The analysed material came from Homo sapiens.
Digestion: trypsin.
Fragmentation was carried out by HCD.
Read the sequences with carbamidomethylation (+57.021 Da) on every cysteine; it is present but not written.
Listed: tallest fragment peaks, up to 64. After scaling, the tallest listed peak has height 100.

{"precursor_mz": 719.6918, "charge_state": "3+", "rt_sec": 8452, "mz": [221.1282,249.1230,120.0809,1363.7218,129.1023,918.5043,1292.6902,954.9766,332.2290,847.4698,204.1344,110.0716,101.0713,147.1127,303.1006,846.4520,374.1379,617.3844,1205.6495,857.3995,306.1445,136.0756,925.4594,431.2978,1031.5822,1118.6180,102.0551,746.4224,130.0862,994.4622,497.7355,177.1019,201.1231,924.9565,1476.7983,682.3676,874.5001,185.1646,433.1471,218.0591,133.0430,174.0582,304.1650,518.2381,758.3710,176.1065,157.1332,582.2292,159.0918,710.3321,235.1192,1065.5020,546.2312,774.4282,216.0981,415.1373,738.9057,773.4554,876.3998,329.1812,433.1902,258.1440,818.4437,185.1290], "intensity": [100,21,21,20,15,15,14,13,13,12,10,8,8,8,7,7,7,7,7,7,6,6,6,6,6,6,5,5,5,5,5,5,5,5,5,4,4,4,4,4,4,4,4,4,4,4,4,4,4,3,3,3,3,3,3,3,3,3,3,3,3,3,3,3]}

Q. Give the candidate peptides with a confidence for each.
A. TFGCGSAIASSSLATEWVKGK, probability 0.99

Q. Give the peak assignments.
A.
  147.11 y1
  204.13 y2
  332.23 y3
  431.30 y4
  746.42 y6
  847.47 y7
  918.50 y8
  1031.58 y9
  1118.62 y10
  1205.65 y11
  1292.69 y12
  1363.72 y13
  682.37 y13++
  1476.80 y14
  738.91 y14++
  774.43 y15++
  846.45 y17++
  954.98 y19++
  249.12 b2
  306.14 b3
  129.10 y1-H2O
  130.09 y1-NH3
  221.13 a2
  157.13 internal AI-CO
  185.13 internal AI
  201.12 internal SL
  216.10 internal GSA
  218.06 internal GC
  329.18 internal GSAI
  102.06 Imm-E
  120.08 Imm-F
  133.04 Imm-C(cam)
  159.09 Imm-W

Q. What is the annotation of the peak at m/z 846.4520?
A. The annotation at m/z 846.4520 is y17++, which stands for the last 17 residues (GSAIASSSLATEWVKGK), charge 2+.